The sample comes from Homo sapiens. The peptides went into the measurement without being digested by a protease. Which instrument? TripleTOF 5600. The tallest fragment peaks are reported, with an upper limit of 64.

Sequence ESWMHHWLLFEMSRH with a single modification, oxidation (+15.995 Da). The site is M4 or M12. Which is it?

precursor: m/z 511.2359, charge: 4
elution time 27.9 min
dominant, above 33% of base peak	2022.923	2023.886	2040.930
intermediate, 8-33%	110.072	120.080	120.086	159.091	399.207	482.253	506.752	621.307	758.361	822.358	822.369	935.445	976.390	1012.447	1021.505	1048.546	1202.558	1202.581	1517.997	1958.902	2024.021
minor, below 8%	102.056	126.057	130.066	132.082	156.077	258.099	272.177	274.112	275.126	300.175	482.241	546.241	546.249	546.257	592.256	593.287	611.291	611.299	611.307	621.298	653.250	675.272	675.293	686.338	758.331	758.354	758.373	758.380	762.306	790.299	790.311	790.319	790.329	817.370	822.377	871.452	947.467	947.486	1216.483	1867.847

M12 carries the modification: ESWMHHWLLFEM[Oxidation]SRH. Placement on M12 fits y5 at 675.293, y10^2 at 686.338 and y8 at 1048.546; placement on M4 does not.

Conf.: near certain
Annotated peaks:
y1: 156.077
y3: 399.207
y4: 546.249
y5: 675.293
y6: 822.358
y7: 935.445
y8: 1048.546
y10^2: 686.338
y4-CH4SO: 482.253
y5-CH4SO: 611.291
y6-CH4SO: 758.361
y7-CH4SO: 871.452
b5-H2O: 653.250
b6-H2O: 790.311
b7-H2O: 976.390
b9-H2O: 1202.558
a1: 102.056
int. WMHH: 592.256
immonium H: 110.072
immonium F: 120.080
immonium W: 159.091